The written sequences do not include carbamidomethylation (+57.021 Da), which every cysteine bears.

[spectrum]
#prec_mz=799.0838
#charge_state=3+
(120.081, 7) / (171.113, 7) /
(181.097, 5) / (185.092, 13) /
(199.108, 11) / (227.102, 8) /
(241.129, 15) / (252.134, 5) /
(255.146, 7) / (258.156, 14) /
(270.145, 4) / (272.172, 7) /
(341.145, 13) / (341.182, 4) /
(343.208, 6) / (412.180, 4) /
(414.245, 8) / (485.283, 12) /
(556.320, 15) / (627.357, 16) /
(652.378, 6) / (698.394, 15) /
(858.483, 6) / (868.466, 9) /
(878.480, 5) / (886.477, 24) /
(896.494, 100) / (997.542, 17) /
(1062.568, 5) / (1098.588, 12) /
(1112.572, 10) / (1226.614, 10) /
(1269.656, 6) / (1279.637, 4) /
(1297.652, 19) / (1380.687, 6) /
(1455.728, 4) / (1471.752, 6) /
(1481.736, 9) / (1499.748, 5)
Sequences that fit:
1) TRPPSLFSPENATTPTAAAAAAPR (near certain)
PTMs: none
Molecular formula: C104H167N31O34
Mass error: +0.2 ppm
Intensity explained: 98%
Bond coverage: 15 of 23
Precursor neutral mass: 2394.230 Da
Order not fixed by the main ion series: T1-R2, P3-L6, F7-S8, P9-E10, P15-T16, P23-R24
Interpreted peaks: 120.081 Imm-F, 171.113 internal TP-28, 181.097 internal TP-18, 185.092 internal PS, 199.108 internal TP, 227.102 internal PE, 241.129 b2-17, 252.134 internal PTA-18, 255.146 y2-17, 258.156 b2, 270.145 internal PTA, 272.172 y2, 341.145 internal PEN, 341.182 internal PTAA, 343.208 y3, 412.180 internal PENA, 414.245 y4, 485.283 y5, 556.320 y6, 627.357 y7, 652.378 b6, 698.394 y8, 858.483 a8, 868.466 b8-18, 878.480 y10-18, 886.477 b8, 896.494 y10, 997.542 y11, 1098.588 y12, 1112.572 b10, 1226.614 b11, 1269.656 a12, 1279.637 b12-18, 1297.652 b12, 1380.687 b13-18, 1471.752 a14, 1481.736 b14-18, 1499.748 b14

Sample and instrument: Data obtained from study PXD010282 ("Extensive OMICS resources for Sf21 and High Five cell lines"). The study's record names Spodoptera frugiperda and Trichoplusia ni. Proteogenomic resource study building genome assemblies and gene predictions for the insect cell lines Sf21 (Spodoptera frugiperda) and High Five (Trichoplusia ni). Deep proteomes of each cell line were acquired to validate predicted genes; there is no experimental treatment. Conditions of this sample: strain: Sf21; material: cells; extract: tryptic peptides, high pH reversed-phase prefractionated; method: MaxQuant Andromeda peak list, HCD FTMS. Proteins were proteolysed with trypsin. Note that fragments of known charge are reported as if singly charged.